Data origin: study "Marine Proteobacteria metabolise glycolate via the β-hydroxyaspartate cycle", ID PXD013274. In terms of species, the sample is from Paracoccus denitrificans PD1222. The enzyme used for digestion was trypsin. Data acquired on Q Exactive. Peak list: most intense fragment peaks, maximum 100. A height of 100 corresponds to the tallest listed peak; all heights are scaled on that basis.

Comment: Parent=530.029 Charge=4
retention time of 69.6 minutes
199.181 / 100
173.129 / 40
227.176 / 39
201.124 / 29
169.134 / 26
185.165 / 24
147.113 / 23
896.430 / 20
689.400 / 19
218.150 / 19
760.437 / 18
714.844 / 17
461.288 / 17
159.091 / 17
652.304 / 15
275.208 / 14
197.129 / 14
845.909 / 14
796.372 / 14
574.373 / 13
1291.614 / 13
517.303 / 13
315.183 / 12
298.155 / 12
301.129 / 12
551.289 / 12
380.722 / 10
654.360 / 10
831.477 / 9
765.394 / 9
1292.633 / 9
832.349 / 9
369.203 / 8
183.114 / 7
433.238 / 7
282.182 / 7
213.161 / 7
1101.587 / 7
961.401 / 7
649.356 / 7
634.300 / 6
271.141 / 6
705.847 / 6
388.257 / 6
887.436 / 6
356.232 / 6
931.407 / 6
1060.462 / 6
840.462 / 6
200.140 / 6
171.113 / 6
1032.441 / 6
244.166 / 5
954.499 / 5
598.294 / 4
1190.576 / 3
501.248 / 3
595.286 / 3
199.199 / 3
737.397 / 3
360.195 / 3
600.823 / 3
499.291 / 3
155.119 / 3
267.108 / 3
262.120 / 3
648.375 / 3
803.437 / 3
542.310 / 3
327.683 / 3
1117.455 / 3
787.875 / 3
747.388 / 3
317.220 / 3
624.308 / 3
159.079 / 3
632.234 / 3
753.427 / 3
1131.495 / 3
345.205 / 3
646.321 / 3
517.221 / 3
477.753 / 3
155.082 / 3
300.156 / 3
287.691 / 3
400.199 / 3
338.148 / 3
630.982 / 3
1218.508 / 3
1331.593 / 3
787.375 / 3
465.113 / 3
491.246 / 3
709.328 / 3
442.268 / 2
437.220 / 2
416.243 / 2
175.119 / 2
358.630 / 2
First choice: LLVTVYHTDDEAADIWKK
ID confidence: 0.50
Lower-ranked matches: LLVTVYHTDDEAADLWKK (0.50)
Observed mass: 2116.087 Da
Peak identities (top candidate): 147.113 (y(1)), 159.091 (immonium W), 173.129 (VT-28 internal), 183.114 (VT-18 internal), 185.165 (LV-28 internal), 199.181 (a(2)), 201.124 (VT internal), 213.161 (LV internal), 227.176 (b(2)), 275.208 (y(2)), 287.691 (y(4)^2), 300.156 (ADI internal), 301.129 (YH internal), 315.183 (WK internal), 345.205 (y(5)^2), 380.722 (y(6)^2), 400.199 (VYH internal), 416.243 (y(7)^2), 461.288 (y(3)), 501.248 (TVYH internal), 574.373 (y(4)), 630.982 (y(16)^3), 646.321 (y(11)^2), 689.400 (y(5)), 705.847 (b(13)-18^2), 714.844 (b(13)^2), 760.437 (y(6)), 787.375 (y(13)-18^2), 787.875 (y(13)-17^2), 796.372 (y(13)^2), 831.477 (y(7)), 845.909 (y(14)^2), 887.436 (y(15)-18^2), 896.430 (y(15)^2), 1190.576 (y(10)), 1291.614 (y(11))